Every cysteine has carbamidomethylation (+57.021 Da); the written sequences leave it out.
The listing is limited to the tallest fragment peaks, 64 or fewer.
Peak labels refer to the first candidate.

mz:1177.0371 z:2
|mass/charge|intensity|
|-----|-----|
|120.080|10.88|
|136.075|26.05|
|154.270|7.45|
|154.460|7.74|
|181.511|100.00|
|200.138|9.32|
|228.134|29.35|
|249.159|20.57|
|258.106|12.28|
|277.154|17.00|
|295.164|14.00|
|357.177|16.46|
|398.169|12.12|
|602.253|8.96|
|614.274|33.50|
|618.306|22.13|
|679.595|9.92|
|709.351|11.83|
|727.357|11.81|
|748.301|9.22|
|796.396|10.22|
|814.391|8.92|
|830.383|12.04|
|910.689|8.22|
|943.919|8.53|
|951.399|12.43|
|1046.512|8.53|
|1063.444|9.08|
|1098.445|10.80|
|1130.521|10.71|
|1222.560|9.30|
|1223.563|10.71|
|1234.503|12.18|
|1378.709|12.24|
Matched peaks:
| m/z | ion |
|---|---|
| 120.080 | immonium F |
| 136.075 | immonium Y |
| 200.138 | a(2) |
| 228.134 | b(2) |
| 277.154 | y(2)-H2O |
| 295.164 | y(2) |
| 357.177 | b(3) |
| 398.169 | internal PNGE |
| 614.274 | b(5) |
| 709.351 | b(6)-H2O |
| 727.357 | b(6) |
| 796.396 | b(7)-H2O |
| 814.391 | b(7) |
| 1130.521 | y(10) |
| 1223.563 | b(10) |
Likeliest peptide: NLEQEISFDFGPNGEFAYLY
Match confidence: 0.90
Modifications: none
Formula: C110H149N23O35
Mass error: +0.4 ppm
Bonds covered: 7 of 19
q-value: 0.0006
Protein: Glucosidase 2 subunit beta (PRKCSH, P14314)
Location: 393-412
Neutral mass: 2352.060 Da
Cleavage: one end was not made by the enzyme
Residues the ladder does not order: N1-L2, Q4-E5, F8-F10, G11-Y18, L19-Y20

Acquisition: Material from Homo sapiens was analysed. Experimental condition: strain: HEK293T; material: cells; genotype: overexpression of FLAG-tagged LARS; extract: anti-FLAG affinity purification, in-gel digest of LARS band. Digestion was done with trypsin. MS/MS acquired on Orbitrap Eclipse.